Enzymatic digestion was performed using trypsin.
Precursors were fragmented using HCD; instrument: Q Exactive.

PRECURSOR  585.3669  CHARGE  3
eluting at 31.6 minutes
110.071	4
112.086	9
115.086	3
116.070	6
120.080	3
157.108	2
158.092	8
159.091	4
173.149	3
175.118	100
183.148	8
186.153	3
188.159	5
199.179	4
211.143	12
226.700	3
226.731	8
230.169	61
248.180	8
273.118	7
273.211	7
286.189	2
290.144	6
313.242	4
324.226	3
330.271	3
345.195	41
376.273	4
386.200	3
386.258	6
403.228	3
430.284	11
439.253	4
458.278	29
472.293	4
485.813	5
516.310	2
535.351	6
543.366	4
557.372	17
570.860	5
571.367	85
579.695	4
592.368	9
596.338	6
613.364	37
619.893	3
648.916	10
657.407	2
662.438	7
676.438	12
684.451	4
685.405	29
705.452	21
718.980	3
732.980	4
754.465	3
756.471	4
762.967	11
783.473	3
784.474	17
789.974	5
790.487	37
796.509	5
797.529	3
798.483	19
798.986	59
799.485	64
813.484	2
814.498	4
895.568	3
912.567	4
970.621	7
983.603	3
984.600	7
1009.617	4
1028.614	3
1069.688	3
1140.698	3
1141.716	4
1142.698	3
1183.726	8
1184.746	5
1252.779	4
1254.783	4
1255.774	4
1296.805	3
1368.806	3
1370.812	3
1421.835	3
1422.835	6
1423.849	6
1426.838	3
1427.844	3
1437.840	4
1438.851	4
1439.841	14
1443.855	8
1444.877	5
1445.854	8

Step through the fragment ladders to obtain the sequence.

Neutral precursor mass: 1753.079 Da, from m/z 585.3669 at charge 3+.

Series: y; read from: C-terminus; start: water plus a proton (19.018):
y1 175.118: +156.100 = R
y2 290.144: +115.026 = D
y3 403.228: +113.084 = L/I
y4 516.310: +113.082 = L/I
y5 613.364: +97.054 = P
y6 970.621: +357.257 = K(+229.16)
y7 1069.688: +99.067 = V
y8 1183.726: +114.038 = N
y9 1296.805: +113.079 = L/I
End of the y ladder to MH+: 457.28 = a gap (could be D + L/I, or E + V, after taking off the terminal +229.16, in either order)

b ladder from the N-terminus, baseline proton = 1.007:
b1 345.195: +344.188 = D with the terminal +229.16
b2 458.278: +113.083 = L/I
b3 571.367: +113.089 = L/I
b4 685.405: +114.038 = N
b5 784.474: +99.069 = V
b6 1141.716: +357.242 = K(+229.16)

The peptide assignment is (tmt)-DIINVK(tmt)PLIDR, for which the calculated mass is 1753.087 Da. The steps do not tell L from I, so the letters chosen there are not shown by the ladders.

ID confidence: confident
Marked peaks: 175.118 y1; 290.144 y2; 403.228 y3; 516.310 y4; 613.364 y5; 970.621 y6; 485.813 y6²⁺; 1069.688 y7; 535.351 y7²⁺; 1183.726 y8; 592.368 y8²⁺; 1296.805 y9; 648.916 y9²⁺; 705.452 y10²⁺; 345.195 b1; 458.278 b2; 571.367 b3; 685.405 b4; 784.474 b5; 1141.716 b6; 619.893 b7²⁺; 676.438 b8²⁺; 732.980 b9²⁺; 790.487 b10²⁺; 157.108 y1-H2O; 158.092 y1-NH3; 273.118 y2-NH3; 386.200 y3-NH3; 596.338 y5-NH3; 430.284 a2; 543.366 a3; 657.407 a4; 756.471 a5; 579.695 precursor-NH3³⁺; 183.148 internal PL-CO; 211.143 internal PL; 324.226 internal PLI; 439.253 internal PLID; 684.451 internal INVK(tmt); 112.086 imm R-NH3; 230.169 intact tag; 1184.746 y8 isotope